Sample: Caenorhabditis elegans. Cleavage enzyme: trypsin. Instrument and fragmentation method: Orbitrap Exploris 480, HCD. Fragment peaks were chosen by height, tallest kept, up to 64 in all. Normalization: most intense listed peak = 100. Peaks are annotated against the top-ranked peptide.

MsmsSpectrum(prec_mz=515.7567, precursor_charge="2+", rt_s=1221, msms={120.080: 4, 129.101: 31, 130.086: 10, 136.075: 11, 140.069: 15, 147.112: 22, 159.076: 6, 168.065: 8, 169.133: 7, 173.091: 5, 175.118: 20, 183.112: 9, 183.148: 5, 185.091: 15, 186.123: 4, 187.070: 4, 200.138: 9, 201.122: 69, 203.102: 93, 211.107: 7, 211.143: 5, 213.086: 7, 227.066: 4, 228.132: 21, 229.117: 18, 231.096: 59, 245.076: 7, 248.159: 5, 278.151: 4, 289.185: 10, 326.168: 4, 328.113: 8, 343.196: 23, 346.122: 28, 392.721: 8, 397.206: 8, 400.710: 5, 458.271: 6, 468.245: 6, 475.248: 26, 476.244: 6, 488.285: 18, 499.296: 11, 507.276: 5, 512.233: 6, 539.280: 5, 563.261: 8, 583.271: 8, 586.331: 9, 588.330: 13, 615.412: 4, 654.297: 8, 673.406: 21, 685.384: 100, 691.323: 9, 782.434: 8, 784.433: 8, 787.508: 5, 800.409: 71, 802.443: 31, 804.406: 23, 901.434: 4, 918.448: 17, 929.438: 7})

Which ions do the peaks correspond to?
129.101 = y1-H2O, 130.086 = y1-NH3, 147.112 = y1, 159.076 = int GE-CO, 183.148 = int PL-CO, 187.070 = int GE, 200.138 = y2-H2O, 201.122 = y2-NH3, 203.102 = a2, 211.143 = int PL, 213.086 = b2-H2O, 227.066 = int ED-H2O, 231.096 = b2, 245.076 = int ED, 289.185 = y3, 326.168 = int DPL, 328.113 = b3-H2O, 343.196 = y7++, 346.122 = b3, 397.206 = int PLGE, 400.710 = y8++, 468.245 = int PLGEA, 475.248 = y5, 539.280 = int PLGEAA, 588.330 = y6, 685.384 = y7, 800.409 = y8

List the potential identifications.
{"TEDPLGEAAK": 0.99}

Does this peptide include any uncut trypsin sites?
Zero.